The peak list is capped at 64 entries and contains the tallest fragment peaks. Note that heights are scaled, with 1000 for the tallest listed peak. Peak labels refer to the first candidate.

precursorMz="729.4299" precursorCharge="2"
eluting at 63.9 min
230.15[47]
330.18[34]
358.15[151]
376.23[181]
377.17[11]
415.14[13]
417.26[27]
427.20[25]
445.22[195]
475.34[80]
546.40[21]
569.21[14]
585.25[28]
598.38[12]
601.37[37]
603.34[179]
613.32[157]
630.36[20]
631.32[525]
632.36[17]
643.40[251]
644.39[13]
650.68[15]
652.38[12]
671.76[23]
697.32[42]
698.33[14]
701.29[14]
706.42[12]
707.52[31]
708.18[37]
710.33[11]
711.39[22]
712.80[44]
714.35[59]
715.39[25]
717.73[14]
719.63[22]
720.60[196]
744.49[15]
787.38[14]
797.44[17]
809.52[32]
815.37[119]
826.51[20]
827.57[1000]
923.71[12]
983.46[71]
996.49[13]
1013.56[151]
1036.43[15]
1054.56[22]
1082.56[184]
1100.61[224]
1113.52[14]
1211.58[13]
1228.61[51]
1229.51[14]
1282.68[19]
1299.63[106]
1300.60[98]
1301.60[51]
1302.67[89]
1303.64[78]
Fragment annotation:
* 376.23 = y(1) +K(tmt)
* 475.34 = y(2) +V
* 546.40 = y(3) +A
* 643.40 = y(4) +P
* 827.57 = y(6) +PS
* 1013.56 = y(7) +W
* 1100.61 = y(8) +S
* 358.15 = b(1) +(tmt)-Q
* 445.22 = b(2) +S
* 631.32 = b(3) +W
* 815.37 = b(5) +PS
* 983.46 = b(7) +PA
* 1082.56 = b(8) +V
* 809.52 = y(6)-H2O
* 427.20 = b(2)-H2O
* 613.32 = b(3)-H2O
* 711.39 = b(4)-NH3
* 330.18 = a(1)
* 417.26 = a(2)
* 603.34 = a(3)
* 1054.56 = a(8)
* 720.60 = parent-H2O^2
* 377.17 = y(1) M+1
* 632.36 = b(3) M+1
* 644.39 = y(4) M+1
Likeliest peptide: (tmt)-QSWPSPAVK(tmt), 0.99
Elemental formula: C62[13C]8H110N14[15N]2O17
Theoretical neutral mass: 1456.8444 Da
Bond coverage: 7 of 8
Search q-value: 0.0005
Species: Homo sapiens
Residues the ladder does not order: P4-S5

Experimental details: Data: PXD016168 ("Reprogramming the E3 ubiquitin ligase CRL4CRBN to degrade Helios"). The biological material was derived from Homo sapiens. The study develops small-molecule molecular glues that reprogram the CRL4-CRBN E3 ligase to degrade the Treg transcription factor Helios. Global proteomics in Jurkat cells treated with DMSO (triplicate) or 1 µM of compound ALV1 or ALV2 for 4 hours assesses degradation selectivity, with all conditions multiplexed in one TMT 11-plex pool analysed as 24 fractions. Conditions of this sample: run type: fraction series; strain: Jurkat; material: cells; health: T-cell acute lymphoblastic leukemia cell line; time: 4 hours; tmt channels: vehicle (DMSO) x3, ALV1 1 µM, ALV2 1 µM; fraction: 6. Digestion enzyme: trypsin. Recorded with CID fragmentation (instrument: Orbitrap Fusion Lumos). Low-resolution MS/MS; allow 0.5 m/z on fragment masses.